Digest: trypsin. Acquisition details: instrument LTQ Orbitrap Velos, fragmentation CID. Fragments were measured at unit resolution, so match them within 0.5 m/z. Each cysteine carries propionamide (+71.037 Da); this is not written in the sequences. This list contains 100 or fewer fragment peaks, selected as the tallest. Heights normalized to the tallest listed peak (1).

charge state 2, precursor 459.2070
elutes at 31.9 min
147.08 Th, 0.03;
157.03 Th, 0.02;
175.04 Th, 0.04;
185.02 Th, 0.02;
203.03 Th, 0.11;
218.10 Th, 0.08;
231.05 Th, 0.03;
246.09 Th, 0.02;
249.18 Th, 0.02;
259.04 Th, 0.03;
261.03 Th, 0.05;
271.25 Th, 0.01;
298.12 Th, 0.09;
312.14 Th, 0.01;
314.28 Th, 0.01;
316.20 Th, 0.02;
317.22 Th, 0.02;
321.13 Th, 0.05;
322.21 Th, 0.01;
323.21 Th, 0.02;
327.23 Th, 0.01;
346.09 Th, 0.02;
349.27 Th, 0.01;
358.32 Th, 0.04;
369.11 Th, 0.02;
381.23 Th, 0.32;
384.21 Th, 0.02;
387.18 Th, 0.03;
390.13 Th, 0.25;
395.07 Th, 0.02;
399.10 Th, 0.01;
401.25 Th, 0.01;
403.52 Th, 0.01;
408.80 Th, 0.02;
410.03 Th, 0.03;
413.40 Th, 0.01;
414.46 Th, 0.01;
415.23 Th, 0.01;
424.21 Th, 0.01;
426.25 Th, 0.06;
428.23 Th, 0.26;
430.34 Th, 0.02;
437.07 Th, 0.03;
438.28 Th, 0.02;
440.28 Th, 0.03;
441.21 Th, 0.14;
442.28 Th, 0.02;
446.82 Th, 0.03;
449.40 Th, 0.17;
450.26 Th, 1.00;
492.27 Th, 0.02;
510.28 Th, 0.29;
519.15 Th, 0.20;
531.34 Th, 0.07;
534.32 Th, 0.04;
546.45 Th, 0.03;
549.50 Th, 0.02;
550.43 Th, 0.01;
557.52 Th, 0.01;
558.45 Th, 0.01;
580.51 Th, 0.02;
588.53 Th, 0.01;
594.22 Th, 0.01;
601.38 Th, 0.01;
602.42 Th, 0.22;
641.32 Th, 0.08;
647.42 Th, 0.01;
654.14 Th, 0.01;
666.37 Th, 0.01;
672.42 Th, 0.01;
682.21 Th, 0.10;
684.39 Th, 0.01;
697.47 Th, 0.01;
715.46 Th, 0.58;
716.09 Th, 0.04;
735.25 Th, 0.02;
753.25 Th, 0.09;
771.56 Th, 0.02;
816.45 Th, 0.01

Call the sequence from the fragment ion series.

The uncharged mass of the precursor at m/z 459.2070 (2+) is 916.399 Da.

For the y series, read from the C-terminus and start from water plus a proton (19.018):
y1 147.08: +128.06 = K/Q
y2 218.10: +71.02 = A
y3 381.23: +163.13 = Y
y4 510.28: +129.05 = E
y5 641.32: +131.04 = M
From the last y ion to the intact peptide (MH+): 276.09 = perhaps E + F, or E + M(+15.99), or L/I + Y (order unknown)

From these steps alone: [276.09 Da]MEYA(K/Q).

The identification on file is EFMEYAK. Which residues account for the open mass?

The gap of 276.09 is EF, calculated 276.111.
The peptide's calculated mass is 916.400 Da.

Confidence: high
Assigned peaks: y1 = 147.08, y2 = 218.10, y3 = 381.23, y4 = 510.28, y5 = 641.32, y5++ = 321.13, y4-H2O = 492.27, b2-H2O = 259.04, b3-H2O = 390.13, b4-H2O = 519.15, b5-H2O = 682.21, b6-H2O = 753.25, p-H2O++ = 450.26